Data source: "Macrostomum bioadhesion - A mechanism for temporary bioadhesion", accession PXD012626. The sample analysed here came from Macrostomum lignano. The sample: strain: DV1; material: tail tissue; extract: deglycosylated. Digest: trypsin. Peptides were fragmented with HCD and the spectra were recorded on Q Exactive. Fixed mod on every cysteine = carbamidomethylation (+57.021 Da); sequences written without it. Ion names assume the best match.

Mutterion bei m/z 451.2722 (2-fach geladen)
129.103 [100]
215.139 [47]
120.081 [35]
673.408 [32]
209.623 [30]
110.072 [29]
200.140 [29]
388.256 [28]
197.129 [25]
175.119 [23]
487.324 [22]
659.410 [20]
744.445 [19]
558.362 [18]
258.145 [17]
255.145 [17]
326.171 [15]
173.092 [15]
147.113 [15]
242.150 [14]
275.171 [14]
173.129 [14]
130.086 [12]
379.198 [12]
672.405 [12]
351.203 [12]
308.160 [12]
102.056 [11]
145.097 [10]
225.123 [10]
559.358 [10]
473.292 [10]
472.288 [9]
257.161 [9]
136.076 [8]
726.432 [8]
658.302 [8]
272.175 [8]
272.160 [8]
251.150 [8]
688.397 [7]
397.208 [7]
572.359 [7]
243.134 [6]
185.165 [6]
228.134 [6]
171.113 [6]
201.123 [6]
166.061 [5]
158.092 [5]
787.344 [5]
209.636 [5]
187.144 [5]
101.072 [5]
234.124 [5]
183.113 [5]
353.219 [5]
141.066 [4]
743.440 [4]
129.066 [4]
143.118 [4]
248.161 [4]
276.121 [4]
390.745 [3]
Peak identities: 147.113 [y1 +K], 275.171 [y2 +Q], 388.256 [y3 +L], 487.324 [y4 +V], 558.362 [y5 +A], 659.410 [y6 +T], 243.134 [b2 +EL], 129.103 [y1-H2O], 130.086 [y1-NH3], 257.161 [y2-H2O], 258.145 [y2-NH3], 225.123 [b2-H2O], 326.171 [b3-H2O], 397.208 [b4-H2O], 102.056 [a1], 215.139 [a2], 272.160 [int(TAV)], 101.072 [immonium Q]
Match: ELTAVLQK (very strong)
Chemical formula: C40H72N10O13 | Monoisotopic mass: 900.5280 Da | Error: +2.0 ppm | Explained intensity: 42% | Bond coverage: 6 of 7 | Order taken from the database: E1-L2